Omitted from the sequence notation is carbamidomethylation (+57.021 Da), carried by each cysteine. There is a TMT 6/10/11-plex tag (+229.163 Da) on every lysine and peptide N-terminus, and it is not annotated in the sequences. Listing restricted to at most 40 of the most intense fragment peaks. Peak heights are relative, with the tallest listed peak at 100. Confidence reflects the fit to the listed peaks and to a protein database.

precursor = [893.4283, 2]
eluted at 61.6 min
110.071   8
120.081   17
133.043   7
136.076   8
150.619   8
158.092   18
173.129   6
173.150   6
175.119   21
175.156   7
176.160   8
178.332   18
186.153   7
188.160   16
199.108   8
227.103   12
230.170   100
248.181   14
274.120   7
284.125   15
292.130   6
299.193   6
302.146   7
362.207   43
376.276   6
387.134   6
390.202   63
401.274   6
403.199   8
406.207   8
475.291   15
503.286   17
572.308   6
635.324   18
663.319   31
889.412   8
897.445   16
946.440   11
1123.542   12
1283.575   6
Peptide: CLCPEGFSLSSSGR
Match confidence: firm
Modified residues: only the fixed ones
Chemical formula: C71[13C]4H121N20[15N]O25S2
Calculated monoisotopic mass: 1784.8388 Da
Precursor error: +1.8 ppm
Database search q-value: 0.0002
Species: Homo sapiens
Residues the ladder does not order: P4-E5, F7-S10, S11-G13
Labelled peaks: imm F 120.081, imm C(cam) 133.043, y1-NH3 158.092, y1 175.119, int. PE-CO 199.108, int. PE 227.103, whole tag 230.170, int. LC 274.120, int. PEG 284.125, int. GFS 292.130, y3-NH3 302.146, a1 362.207, int. CPE 387.134, b1 390.202, y4 406.207, a2 475.291, b2 503.286, a3 635.324, b3 663.319, b5 889.412, y9 897.445, b6 946.440, y11 1123.542, y12 1283.575

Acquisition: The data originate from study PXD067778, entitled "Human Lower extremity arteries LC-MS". Organism: Homo sapiens. Experimental condition: material: lower extremity artery. Cleaved with trypsin. Note that the data were acquired on TripleTOF 5600 with HCD fragmentation.